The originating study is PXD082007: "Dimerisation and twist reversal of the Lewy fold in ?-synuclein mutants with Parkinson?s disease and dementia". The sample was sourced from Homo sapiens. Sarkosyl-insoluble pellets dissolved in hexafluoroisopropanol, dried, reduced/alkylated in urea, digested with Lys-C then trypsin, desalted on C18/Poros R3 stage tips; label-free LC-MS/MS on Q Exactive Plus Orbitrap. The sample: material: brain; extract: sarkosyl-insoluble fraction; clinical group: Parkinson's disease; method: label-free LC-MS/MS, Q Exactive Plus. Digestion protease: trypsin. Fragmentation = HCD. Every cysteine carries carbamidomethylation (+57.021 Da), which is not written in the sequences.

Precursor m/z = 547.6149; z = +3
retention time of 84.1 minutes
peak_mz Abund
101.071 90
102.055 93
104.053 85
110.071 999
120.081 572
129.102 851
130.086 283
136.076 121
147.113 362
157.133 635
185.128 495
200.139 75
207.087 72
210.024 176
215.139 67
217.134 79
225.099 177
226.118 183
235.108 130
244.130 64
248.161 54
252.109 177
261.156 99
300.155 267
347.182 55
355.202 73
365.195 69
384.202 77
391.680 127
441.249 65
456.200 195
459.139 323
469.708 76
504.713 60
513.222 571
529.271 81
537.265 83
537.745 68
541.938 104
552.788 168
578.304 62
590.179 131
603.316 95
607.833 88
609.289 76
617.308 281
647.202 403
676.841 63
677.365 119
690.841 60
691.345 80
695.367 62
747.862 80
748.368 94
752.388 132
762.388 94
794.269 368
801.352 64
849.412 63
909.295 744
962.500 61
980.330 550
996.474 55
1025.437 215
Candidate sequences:
#1 HNLHLRFADEFNK 0.99
Modified residues: none
Formula: C74H109N23O20
Monoisotopic mass: 1639.8219 Da
Protein match: Serine hydrolase BPHL (BPHL, Q86WA6)
Residues whose order the peaks leave open: H4-D9
Interpreted peaks: 147.113 y1, 261.156 y2, 537.265 y4, 695.367 y11++, 752.388 y12++, 252.109 b2, 365.195 b3, 552.788 b9++, 617.308 b10++, 690.841 b11++, 747.862 b12++, 129.102 y1-H2O, 130.086 y1-NH3, 244.130 y2-NH3, 347.182 b3-H2O, 541.938 parent-NH3+++, 102.055 Imm-E, 110.071 Imm-H, 120.081 Imm-F, 691.345 b11++ isotope, 748.368 b12++ isotope